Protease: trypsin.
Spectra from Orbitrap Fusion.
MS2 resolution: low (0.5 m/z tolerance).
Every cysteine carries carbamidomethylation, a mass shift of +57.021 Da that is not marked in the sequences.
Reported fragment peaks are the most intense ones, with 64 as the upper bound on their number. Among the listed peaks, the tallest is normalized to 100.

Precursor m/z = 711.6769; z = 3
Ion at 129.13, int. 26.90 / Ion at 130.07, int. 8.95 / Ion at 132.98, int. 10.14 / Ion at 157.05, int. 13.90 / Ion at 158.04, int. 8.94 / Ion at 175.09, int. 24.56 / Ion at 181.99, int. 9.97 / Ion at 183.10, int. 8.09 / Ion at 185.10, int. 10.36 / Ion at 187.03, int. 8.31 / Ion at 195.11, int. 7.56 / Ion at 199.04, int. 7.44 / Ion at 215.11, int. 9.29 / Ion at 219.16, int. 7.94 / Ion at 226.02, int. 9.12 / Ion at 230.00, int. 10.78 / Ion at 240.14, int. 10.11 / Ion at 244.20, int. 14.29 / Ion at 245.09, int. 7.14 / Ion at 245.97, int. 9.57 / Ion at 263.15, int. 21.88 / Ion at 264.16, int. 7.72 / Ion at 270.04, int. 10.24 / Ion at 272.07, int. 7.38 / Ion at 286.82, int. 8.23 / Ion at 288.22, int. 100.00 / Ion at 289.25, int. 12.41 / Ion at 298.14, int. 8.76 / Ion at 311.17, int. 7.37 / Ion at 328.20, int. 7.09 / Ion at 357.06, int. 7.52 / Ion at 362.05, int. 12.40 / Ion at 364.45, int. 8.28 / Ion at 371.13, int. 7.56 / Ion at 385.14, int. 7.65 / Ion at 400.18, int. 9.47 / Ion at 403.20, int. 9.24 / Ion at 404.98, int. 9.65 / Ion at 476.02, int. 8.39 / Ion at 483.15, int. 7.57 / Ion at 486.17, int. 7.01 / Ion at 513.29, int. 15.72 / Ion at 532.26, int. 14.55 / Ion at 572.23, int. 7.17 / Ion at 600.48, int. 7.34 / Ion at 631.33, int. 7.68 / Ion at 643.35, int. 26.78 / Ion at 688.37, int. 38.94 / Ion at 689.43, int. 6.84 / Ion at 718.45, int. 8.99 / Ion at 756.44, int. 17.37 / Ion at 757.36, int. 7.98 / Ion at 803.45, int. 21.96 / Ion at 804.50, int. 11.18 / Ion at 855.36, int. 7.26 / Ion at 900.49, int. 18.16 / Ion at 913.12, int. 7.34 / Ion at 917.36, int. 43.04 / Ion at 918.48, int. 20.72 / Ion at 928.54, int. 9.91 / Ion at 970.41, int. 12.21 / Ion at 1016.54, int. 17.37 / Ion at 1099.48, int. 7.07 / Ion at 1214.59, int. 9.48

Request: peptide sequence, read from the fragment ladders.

The precursor is at m/z 711.6769, its charge is 3+, and its neutral mass is 2132.009 Da.

The y series is read from the C-terminus and starts from water plus a proton (19.018):
y1 175.09: +156.07 = R
y2 288.22: +113.13 = L/I
y3 403.20: +114.98 = D
y4 532.26: +129.06 = E
y5 631.33: +99.07 = V
y6 688.37: +57.04 = G
y7 803.45: +115.08 = D
y8 917.36: +113.91 = N
y9 1016.54: +99.18 = V
What remains between the final y ion and the whole peptide (MH+)? 1116.48 = residues left unassigned

Take a proton (1.007) as the start and read the b series from the N-terminus:
b2 244.20: +243.19 = a gap consistent with D + K/Q, or E + N, or G + W, or R + S
b? 572.23: +328.03 = residues left unassigned
b? 643.35: +71.12 = A
b? 756.44: +113.09 = L/I
b? 855.36: +98.92 = V
b? 970.41: +115.05 = D

Between the cleavages of b 970.41 and y 1016.54, by the precursor mass: 147.07 = tentatively F, or M(+15.99)

Reading, N- to C-terminus: <gap 243.19><gap 328.03>ALVD<gap 147.07>VNDGVEDLR (unresolved stretches are given as masses). I and L are not distinguished.

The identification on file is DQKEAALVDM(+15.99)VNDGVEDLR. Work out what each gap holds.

DQ weighs 243.086, for the gap of 243.19.
KEA weighs 328.175, for the gap of 328.03.
M(+15.99) weighs 147.035, for the gap of 147.07.
Whole peptide: calculated 2132.006 Da, measured 2132.009.

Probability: 0.99
Peak annotations: y1 175.09 | y2 288.22 | y3 403.20 | y4 532.26 | y5 631.33 | y6 688.37 | y7 803.45 | y8 917.36 | y9 1016.54 | b2 244.20 | b5 572.23 | b5++ 286.82 | b6 643.35 | b7 756.44 | b8 855.36 | b9 970.41 | y1-H2O 157.05 | y3-H2O 385.14 | y8-NH3 900.49 | b2-H2O 226.02 | b4-H2O 483.15 | b10-H2O 1099.48 | b7 isotope 757.36 | y7 isotope 804.50 | y8 isotope 918.48